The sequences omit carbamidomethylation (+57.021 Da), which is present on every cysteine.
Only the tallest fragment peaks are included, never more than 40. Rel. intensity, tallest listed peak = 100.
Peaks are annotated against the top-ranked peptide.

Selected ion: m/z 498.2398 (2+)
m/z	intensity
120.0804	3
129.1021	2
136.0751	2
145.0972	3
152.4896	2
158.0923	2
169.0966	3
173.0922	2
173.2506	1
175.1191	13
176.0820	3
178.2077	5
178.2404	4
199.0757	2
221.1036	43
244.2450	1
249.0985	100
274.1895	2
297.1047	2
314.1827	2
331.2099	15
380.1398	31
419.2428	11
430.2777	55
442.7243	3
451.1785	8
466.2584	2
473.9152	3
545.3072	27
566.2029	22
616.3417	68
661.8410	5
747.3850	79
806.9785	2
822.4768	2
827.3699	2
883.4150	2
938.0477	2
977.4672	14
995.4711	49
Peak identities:
mz,ion
175.1191,y1 +R
274.1895,y2 +V
331.2099,y3 +G
430.2777,y4 +V
545.3072,y5 +D
616.3417,y6 +A
747.3850,y7 +M
442.7243,y8^2 +H
249.0985,b2 +[-17.0265]-QH
380.1398,b3 +M
451.1785,b4 +A
566.2029,b5 +D
158.0923,y1-17
314.1827,y3-17
221.1036,a2
995.4711,prec
Matches:
  [-17.0265]-QHMADVGVR: 0.99
Modifications: cyclisation to pyroglutamate on the N-terminus; Chemical formula: C41H66N14O13S; Matched intensity: 87%; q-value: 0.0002; Source protein: glutamate synthase (NADH) (LOC113502498, A0A7E5WIC2); Residues: 1183-1191; Organism: Trichoplusia ni; Measured neutral mass: 994.465 Da; Order not shown by the fragments: none

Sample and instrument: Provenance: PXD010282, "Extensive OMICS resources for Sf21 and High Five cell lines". Species listed for the study: Spodoptera frugiperda and Trichoplusia ni. Recorded for this sample: strain: High Five; material: cells; extract: tryptic peptides, high pH reversed-phase prefractionated; method: MaxQuant Andromeda peak list, HCD FTMS. For digestion, trypsin was used. Fragment peaks have been charge-reduced to 1+ wherever their charge could be determined.